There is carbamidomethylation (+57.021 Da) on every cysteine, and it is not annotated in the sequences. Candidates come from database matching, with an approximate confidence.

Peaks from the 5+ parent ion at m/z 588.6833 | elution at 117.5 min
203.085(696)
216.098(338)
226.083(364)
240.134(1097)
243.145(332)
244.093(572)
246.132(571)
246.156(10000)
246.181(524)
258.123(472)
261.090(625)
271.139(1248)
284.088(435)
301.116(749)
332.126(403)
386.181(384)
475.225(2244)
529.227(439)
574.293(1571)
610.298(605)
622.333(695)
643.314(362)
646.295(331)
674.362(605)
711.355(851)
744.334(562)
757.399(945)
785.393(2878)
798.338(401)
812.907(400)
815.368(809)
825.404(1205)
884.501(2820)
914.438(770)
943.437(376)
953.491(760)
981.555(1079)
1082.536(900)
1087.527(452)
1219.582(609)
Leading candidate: VGNEEKWAQAAMEYIHEKNHVNDAR (0.99)
Modifications: none; Elemental formula: C126H191N39O41S; Calculated mass: 2938.3780 Da; Mass error: +0.7 ppm; Intensity explained: 64%; Protein: Uncharacterized protein (LtaPh_3315600, A0A640KQV2); Protein positions: 35-59; Organism: Leishmania tarentolae; Precursor neutral mass: 2938.380 Da; Stretches of unproven order: V1-N3, K6-A8, Q9-M12, E13-I15, N22-D23, A24-R25
Labelled peaks: y2 = 246.156 | y4 = 475.225 | y5 = 574.293 | b3 = 271.139 | y7 = 825.404 | y9 = 1082.536 | y6 = 711.355 | b8 = 914.438 | y8 = 953.491 | int. GNE = 301.116 | int. AM = 203.085 | int. ME = 261.090 | y10 = 1219.582 | y10^2 = 610.298 | int. NE = 244.093 | int. WA = 258.123 | b5 = 529.227 | int. AME = 332.126 | y13^2 = 812.907 | int. WAQ = 386.181 | int. NE-H2O = 226.083 | int. NE-CO = 216.098 | a3 = 243.145

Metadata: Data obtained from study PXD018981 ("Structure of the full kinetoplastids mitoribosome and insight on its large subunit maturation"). The study covers Leishmania tarentolae and Trypanosoma cruzi cruzi. Enzymatic digestion was performed using trypsin. MS used: Q Exactive.